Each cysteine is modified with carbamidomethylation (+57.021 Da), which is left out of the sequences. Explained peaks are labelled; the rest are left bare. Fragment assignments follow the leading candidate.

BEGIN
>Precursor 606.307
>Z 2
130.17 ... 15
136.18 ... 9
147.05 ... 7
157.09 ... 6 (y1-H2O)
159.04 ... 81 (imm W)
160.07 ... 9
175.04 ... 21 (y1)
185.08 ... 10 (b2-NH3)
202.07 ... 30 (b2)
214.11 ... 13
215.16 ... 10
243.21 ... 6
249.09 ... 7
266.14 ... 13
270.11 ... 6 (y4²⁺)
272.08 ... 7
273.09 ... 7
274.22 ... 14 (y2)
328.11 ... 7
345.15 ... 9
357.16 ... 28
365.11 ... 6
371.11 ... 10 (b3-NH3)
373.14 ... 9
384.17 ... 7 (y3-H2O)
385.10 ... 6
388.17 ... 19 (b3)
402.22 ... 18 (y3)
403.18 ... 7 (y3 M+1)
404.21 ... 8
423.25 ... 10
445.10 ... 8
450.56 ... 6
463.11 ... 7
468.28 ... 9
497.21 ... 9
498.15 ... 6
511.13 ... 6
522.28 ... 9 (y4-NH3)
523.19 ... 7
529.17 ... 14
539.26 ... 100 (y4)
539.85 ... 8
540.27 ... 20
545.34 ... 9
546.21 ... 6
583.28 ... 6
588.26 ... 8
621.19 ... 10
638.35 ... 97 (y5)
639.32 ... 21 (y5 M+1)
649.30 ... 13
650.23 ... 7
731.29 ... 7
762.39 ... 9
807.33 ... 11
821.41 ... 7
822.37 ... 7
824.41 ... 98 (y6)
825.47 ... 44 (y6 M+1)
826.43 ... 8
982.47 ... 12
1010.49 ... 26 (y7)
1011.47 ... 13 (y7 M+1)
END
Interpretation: SNWWVHQVR, probability 0.99
Mods: none
Chemical formula: C56H78N18O13
Calculated monoisotopic mass: 1210.5996 Da
Bond coverage: 7 of 8
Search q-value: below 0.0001
Source protein: N-acyl-D-glucosamine 2-epimerase (Tery_5018, Q10UZ4)
Location: 107-115
Taxon: Trichodesmium erythraeum

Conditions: Sample source (organism): Trichodesmium erythraeum IMS101. Sample details: strain: IMS101. Digestion protease: trypsin. Data were collected on Orbitrap Fusion. Fragment m/z values are accurate only to about 0.5.